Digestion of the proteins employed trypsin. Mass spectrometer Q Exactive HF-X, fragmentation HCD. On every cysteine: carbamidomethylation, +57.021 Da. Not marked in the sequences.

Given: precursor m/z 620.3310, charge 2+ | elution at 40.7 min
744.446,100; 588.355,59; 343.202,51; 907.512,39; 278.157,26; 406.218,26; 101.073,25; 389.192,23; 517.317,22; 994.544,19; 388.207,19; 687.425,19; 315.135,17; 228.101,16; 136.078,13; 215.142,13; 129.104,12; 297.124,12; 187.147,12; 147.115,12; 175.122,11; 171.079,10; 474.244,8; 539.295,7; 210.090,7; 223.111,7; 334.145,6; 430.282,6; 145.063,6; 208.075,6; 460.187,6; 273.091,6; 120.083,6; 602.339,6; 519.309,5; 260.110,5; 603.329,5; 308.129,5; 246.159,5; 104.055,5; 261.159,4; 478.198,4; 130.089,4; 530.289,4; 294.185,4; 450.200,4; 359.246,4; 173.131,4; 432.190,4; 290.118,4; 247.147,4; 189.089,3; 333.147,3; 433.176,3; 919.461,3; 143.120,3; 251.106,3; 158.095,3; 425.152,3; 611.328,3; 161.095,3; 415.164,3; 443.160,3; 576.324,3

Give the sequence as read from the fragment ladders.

At charge 2+, a precursor m/z of 620.3310 gives a neutral mass of 1238.647 Da.

y series (read from the C-terminus; start 19.018, water plus a proton):
y1 175.122: +156.104 = R
y2 246.159: +71.037 = A
y3 359.246: +113.087 = L/I
y4 430.282: +71.036 = A
y5 517.317: +87.035 = S
y6 588.355: +71.038 = A
y7 687.425: +99.070 = V
y8 744.446: +57.021 = G
y9 907.512: +163.066 = Y
y10 994.544: +87.032 = S
Going from the last y ion to the whole peptide (MH+): 245.11 = an unassigned stretch

b ladder (N-terminus first), start = proton (1.007):
b2 145.063: +144.056 = a gap that fits G + S (order open)
b4 333.147: +188.084 = a gap that fits S + T (order open)

The complement of y 994.544 lies 101.06 from b 145.063: T

The steps fix <gap 144.056>TSYGVASALAR, where a mass stands for residues that they leave open. I and L are not distinguished.

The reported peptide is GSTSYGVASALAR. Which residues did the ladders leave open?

144.056 = GS (calculated 144.053)
Its calculated mass is 1238.626 Da, and the precursor gives 1238.647.

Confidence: very strong, 99%
Interpreted peaks: 744.45: y8, 588.36: y6, 343.20: int ASAL, 907.51: y9, 517.32: y5, 994.54: y10, 687.43: y7, 315.14: b4-H2O, 228.10: b3-H2O, 136.08: imm(Y), 175.12: y1, 171.08: int ST-H2O, 539.30: y11-H2O^2, 223.11: int SY-CO, 430.28: y4, 145.06: b2, 308.13: int SYG, 246.16: y2, 478.20: b5-H2O, 359.25: y3, 290.12: int SYG-H2O, 189.09: int ST, 333.15: b4, 251.11: int SY, 158.10: y1-NH3, 611.33: precursor-H2O^2, 161.10: int ST-CO